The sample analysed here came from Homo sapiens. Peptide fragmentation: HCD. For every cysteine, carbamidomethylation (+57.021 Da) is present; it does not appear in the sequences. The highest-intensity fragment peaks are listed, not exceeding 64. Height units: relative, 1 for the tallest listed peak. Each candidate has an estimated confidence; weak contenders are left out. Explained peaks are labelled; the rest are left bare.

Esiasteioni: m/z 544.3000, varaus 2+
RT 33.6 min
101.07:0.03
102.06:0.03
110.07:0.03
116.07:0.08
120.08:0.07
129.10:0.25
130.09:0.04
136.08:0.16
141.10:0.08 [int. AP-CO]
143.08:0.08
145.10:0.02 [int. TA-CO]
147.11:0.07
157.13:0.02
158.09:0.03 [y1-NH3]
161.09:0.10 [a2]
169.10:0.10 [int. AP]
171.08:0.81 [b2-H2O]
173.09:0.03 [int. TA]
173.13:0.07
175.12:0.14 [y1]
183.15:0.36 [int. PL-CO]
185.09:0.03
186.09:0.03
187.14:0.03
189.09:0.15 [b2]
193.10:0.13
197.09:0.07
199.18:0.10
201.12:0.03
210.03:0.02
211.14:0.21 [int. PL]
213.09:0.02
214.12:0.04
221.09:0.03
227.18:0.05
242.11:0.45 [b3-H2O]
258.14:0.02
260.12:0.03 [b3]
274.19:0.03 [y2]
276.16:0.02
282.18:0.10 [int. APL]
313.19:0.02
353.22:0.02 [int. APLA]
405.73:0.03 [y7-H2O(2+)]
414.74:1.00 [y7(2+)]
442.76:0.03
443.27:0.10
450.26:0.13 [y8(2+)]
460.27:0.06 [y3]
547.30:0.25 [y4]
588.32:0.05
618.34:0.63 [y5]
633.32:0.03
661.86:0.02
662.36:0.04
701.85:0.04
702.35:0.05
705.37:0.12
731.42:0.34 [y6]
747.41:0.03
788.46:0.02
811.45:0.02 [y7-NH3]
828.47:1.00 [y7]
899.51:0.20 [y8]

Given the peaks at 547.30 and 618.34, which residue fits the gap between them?
The peaks are 71.04 apart, matching alanine (A) with residue mass 71.04.

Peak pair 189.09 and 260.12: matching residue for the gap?
The residue matching the gap of 71.03 is alanine (A), residue mass 71.04.

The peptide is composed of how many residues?
The peptide is 10 residues long.

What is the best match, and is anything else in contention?
STAPLASWVR
Match probability: 99%

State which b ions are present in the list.
b2 and b3.

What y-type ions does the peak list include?
y1, y2, y3, y4, y5, y6, y7 and y8.

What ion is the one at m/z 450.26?
Peak m/z 450.26 -> y8(2+): the last 8 residues (APLASWVR), charge 2+.